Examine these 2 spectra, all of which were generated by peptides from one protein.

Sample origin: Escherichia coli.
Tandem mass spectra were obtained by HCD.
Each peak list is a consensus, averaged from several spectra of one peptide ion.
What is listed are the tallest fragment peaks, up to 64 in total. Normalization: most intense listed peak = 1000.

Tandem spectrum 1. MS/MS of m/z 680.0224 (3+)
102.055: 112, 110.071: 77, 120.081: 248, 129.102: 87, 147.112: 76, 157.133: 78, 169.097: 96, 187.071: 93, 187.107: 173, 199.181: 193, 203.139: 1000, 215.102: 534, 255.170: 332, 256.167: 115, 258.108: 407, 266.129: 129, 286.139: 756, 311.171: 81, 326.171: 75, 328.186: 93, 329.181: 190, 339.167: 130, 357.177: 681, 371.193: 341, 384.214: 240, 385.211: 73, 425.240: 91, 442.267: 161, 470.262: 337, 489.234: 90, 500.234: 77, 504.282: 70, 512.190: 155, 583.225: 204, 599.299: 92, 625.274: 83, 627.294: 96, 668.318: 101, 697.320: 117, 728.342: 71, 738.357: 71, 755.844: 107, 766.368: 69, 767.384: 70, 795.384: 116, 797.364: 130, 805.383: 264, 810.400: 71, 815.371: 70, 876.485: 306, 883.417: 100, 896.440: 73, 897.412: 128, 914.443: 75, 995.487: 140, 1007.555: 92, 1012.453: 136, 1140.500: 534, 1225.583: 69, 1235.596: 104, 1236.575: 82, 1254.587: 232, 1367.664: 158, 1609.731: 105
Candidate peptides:
1. VDAAIEESVIAHMNELLIA: 0.99
Marked peaks: [(203.139, "y2"), (286.139, "b3"), (357.177, "b4"), (215.102, "b2"), (258.108, "internal DAA"), (371.193, "internal DAAI"), (470.262, "b5"), (805.383, "b15++"), (329.181, "a4"), (187.107, "a2"), (442.267, "a5"), (512.190, "internal HMNE"), (339.167, "b4-H2O"), (797.364, "b8-H2O"), (256.167, "internal AAI"), (102.055, "imm E"), (1609.731, "b15"), (1235.596, "b12"), (187.071, "internal DA"), (599.299, "b6"), (110.071, "imm H"), (914.443, "b9"), (385.211, "internal AAIE"), (896.440, "b9-H2O"), (728.342, "b7"), (815.371, "b8")]

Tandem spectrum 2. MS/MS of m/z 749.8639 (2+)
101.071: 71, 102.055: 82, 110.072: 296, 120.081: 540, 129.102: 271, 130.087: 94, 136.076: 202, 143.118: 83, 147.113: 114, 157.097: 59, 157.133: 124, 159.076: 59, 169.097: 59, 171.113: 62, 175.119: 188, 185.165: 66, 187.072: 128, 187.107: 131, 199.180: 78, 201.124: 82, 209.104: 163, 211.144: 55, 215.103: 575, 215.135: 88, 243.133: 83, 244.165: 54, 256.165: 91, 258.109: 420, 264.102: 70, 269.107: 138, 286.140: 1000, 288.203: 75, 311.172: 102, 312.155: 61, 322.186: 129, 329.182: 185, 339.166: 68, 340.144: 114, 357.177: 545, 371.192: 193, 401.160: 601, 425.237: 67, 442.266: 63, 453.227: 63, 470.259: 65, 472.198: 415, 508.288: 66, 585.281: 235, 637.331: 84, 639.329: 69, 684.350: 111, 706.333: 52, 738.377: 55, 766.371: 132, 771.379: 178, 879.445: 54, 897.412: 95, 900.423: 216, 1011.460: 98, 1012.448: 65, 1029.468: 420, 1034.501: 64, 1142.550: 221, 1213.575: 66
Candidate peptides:
1. VDAAIEESVIAHMN: 0.99
Marked peaks: [(286.140, "b3"), (401.160, "y3"), (215.103, "b2"), (357.177, "b4"), (1029.468, "y9"), (258.109, "internal DAA"), (472.198, "y4"), (110.072, "imm H"), (585.281, "y5"), (1142.550, "y10"), (900.423, "y8"), (371.192, "internal DAAI"), (329.182, "a4"), (771.379, "y7"), (209.104, "internal AH"), (269.107, "internal HM"), (187.107, "a2"), (322.186, "internal IAH"), (187.072, "internal DA"), (340.144, "internal AHM"), (684.350, "y6"), (1011.460, "y9-H2O"), (256.165, "internal AAI"), (215.135, "internal IE-CO"), (243.133, "internal IE"), (102.055, "imm E"), (264.102, "y2"), (339.166, "b4-H2O"), (1012.448, "y9-NH3"), (470.259, "b5"), (442.266, "a5"), (453.227, "internal IAHM"), (159.076, "internal DA-CO")]

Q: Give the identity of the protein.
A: Uncharacterized protein YdcY (ydcY, P64455).

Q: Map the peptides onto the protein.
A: VDAAIEESVIAHMN (11-24), VDAAIEESVIAHMNELLIA (11-29).

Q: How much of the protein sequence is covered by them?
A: 19 out of 77 residues (25%).